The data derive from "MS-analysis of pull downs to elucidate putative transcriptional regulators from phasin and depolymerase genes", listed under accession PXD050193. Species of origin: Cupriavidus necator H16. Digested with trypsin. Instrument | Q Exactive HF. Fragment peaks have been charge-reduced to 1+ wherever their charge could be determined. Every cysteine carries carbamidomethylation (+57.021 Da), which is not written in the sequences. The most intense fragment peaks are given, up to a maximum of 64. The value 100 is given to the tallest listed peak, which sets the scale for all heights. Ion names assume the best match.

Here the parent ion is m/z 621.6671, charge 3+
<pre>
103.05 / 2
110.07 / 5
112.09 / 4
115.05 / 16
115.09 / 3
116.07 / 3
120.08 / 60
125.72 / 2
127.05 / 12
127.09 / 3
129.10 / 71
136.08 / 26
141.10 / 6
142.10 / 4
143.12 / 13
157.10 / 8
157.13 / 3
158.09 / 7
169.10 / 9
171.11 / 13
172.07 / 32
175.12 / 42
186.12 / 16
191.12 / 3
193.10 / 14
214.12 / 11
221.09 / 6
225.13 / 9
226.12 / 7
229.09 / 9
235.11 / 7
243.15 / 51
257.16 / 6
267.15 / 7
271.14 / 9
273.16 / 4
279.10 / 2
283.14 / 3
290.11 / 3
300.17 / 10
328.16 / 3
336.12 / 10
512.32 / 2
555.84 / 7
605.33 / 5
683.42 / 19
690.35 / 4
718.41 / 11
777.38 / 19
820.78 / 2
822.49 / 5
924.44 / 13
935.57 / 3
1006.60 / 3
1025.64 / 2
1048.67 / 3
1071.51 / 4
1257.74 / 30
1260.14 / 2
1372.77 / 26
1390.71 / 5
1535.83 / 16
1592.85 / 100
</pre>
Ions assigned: 175.12 (y1+ +R); 683.42 (y7+); 512.32 (y10++ +AIR); 555.84 (y11++ +S); 1257.74 (y12+ +F); 1372.77 (y13+ +D); 1535.83 (y14+ +Y); 1592.85 (y15+ +G); 115.05 (b2+ +GG); 172.07 (b3+ +G); 271.14 (b4+ +V); 328.16 (b5+ +G); 158.09 (y1-NH3+); 257.16 (y2-NH3+); 822.49 (y8-NH3+); 243.15 (a4+); 300.17 (a5+); 129.10 (int(GV-CO)); 141.10 (int(PA-CO)); 157.10 (int(GV)); 169.10 (int(PA)); 193.10 (int(GY-CO)); 214.12 (int(GGV)); 221.09 (int(GY)); 226.12 (int(PAG)); 235.11 (int(FS)); 279.10 (int(YD)); 336.12 (int(GYD)); 112.09 (immonium R-NH3); 120.08 (immonium F); 136.08 (immonium Y)
Top candidate: GGGVGYDFSAIRPAGALVR
Estimated confidence: 99%
Chemical formula: C83H131N25O24
Share of listed intensity explained: 76%
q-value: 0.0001